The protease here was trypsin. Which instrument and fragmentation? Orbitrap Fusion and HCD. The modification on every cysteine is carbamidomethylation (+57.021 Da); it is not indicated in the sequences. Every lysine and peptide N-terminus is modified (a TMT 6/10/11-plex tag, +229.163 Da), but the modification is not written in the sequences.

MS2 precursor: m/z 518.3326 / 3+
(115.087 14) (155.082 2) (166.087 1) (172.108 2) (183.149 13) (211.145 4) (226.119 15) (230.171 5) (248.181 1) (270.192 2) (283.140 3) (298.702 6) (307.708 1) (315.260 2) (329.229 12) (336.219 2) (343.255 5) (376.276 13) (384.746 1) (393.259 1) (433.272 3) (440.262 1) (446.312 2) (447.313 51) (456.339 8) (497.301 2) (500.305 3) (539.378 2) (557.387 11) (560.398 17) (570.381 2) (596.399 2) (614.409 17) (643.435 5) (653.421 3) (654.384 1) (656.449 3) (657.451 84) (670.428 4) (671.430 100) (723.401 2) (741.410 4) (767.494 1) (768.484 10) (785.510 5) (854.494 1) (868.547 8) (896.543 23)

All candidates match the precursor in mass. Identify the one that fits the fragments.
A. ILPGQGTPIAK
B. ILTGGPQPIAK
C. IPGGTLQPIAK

B, which is ILTGGPQPIAK.

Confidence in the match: 99%
Marked peaks: 376.28 -> y1; 447.31 -> y2; 560.40 -> y3; 657.45 -> y4; 329.23 -> y4^2+; 785.51 -> y5; 393.26 -> y5^2+; 343.26 -> b1; 456.34 -> b2; 557.39 -> b3; 614.41 -> b4; 671.43 -> b5; 768.48 -> b6; 896.54 -> b7; 384.75 -> y5-NH3^2+; 433.27 -> y6-NH3^2+; 539.38 -> b3-H2O; 596.40 -> b4-H2O; 653.42 -> b5-H2O; 315.26 -> a1; 643.44 -> a5; 868.55 -> a7; 155.08 -> int GP; 183.15 -> int PI-CO; 211.15 -> int PI; 226.12 -> int PQ; 283.14 -> int GPQ; 230.17 -> tag ion